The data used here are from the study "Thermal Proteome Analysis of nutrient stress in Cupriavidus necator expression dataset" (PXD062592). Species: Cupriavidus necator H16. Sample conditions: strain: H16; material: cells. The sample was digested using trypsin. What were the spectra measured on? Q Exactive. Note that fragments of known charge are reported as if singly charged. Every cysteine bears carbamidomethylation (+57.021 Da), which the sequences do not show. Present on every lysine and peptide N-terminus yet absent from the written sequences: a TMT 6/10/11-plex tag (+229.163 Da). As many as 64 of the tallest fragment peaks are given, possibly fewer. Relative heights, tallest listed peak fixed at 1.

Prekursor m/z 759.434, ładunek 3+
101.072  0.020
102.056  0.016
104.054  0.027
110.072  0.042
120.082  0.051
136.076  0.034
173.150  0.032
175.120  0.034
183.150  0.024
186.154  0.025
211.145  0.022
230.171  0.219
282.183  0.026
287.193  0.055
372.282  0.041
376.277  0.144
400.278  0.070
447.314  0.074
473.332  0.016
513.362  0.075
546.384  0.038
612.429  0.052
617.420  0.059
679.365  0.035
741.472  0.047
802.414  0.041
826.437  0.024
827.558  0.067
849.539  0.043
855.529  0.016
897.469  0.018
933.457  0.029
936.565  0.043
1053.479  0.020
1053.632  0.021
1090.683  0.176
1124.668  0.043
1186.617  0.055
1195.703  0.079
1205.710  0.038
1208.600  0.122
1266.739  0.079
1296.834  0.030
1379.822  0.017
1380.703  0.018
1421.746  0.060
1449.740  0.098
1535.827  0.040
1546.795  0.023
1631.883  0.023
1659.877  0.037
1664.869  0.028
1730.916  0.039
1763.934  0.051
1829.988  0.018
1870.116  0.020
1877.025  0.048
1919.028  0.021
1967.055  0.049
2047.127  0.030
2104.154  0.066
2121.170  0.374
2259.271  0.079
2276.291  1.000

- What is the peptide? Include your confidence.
  RIINEPTAAALAFGMDK [0.98]

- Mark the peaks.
  m/z 2276.291: p
m/z 230.171: cleaved tag
m/z 376.277: y1
m/z 1195.703: b9
m/z 1266.739: b10
m/z 120.082: imm(F)
m/z 1124.668: b8
m/z 679.365: y4
m/z 1664.869: y14
m/z 104.054: imm(M)
m/z 826.437: y5
m/z 1053.632: b7
m/z 897.469: y6
m/z 1379.822: b11
m/z 102.056: imm(E)
m/z 855.529: b5

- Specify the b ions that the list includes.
  b5, b7, b8, b9, b10 and b11.

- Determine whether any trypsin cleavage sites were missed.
  Missed cleavages: 1; C-terminal to R1.

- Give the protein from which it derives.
  Chaperone protein DnaK (dnaK, Q0K757), residues 167 to 183.